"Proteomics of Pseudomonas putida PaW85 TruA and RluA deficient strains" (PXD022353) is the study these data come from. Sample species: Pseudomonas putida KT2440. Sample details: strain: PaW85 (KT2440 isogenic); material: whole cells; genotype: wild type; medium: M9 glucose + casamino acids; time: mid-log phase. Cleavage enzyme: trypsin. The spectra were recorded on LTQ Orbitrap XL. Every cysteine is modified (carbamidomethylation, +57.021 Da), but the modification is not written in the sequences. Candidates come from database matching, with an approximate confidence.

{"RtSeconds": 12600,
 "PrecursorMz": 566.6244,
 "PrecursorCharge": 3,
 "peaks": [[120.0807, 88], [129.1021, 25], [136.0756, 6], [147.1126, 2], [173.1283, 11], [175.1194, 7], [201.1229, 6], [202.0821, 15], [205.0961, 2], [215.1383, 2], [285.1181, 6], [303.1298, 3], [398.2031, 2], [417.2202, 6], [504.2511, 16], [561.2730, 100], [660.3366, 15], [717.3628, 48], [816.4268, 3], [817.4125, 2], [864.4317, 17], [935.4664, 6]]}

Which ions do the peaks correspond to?
120.0807 Imm-F; 173.1283 SL-CO internal; 175.1194 y1; 201.1229 SL internal; 202.0821 b2; 205.0961 FG internal; 215.1383 TL internal; 285.1181 b3-H2O; 303.1298 b3; 398.2031 b4-H2O; 417.2202 y3; 504.2511 y4; 561.2730 y5; 660.3366 y6; 717.3628 y7; 816.4268 b8-H2O; 817.4125 b8-NH3; 864.4317 y8; 935.4664 y9

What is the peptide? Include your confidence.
{"SNTLFSLAFGVGSQNR": "99%"}

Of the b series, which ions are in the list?
b2 and b3.

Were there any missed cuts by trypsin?
No missed sites.